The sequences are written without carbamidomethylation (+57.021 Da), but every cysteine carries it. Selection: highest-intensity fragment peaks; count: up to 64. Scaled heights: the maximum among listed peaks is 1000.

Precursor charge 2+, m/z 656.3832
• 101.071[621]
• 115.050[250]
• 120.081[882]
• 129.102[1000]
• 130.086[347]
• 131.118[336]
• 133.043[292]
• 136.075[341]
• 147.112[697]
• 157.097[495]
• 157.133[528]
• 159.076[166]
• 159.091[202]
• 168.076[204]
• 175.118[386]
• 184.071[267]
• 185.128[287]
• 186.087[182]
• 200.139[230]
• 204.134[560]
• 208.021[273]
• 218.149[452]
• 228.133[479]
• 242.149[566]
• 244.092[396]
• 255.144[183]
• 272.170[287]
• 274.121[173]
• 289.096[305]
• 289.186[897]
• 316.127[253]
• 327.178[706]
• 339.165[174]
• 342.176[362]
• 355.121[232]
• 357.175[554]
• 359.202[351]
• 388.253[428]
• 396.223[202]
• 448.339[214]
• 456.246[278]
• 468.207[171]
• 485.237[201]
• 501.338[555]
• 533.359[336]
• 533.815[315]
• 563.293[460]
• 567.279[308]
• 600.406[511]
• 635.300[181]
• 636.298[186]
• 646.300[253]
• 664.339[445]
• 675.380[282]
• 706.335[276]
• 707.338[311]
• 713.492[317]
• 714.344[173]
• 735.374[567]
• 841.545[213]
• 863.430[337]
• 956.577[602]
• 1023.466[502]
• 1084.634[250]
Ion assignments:
mz,ion
147.112,y1
218.149,y2
289.186,y3
388.253,y4
501.338,y5
600.406,y6
713.492,y7
841.545,y8
956.577,y9
1084.634,y10
115.050,b1
228.133,b2
129.102,y1-H2O
130.086,y1-NH3
533.815,y10-H2O++
339.165,b3-NH3
200.139,a2
242.149,VAA internal
357.175,LQD internal
456.246,DQLV internal
485.237,LQDQ internal
101.071,immonium Q
First choice: (carb)-ALQDQLVLVAAK (prob. 0.75)
Measured neutral mass: 1310.752 Da

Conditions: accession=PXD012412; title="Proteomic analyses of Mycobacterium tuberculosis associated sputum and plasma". The study covers Mycobacterium tuberculosis and Homo sapiens. The sample: material: blood plasma; extract: FASP tryptic digest. The digestion used trypsin. For these measurements the instrument was Q Exactive and fragmentation was done by HCD.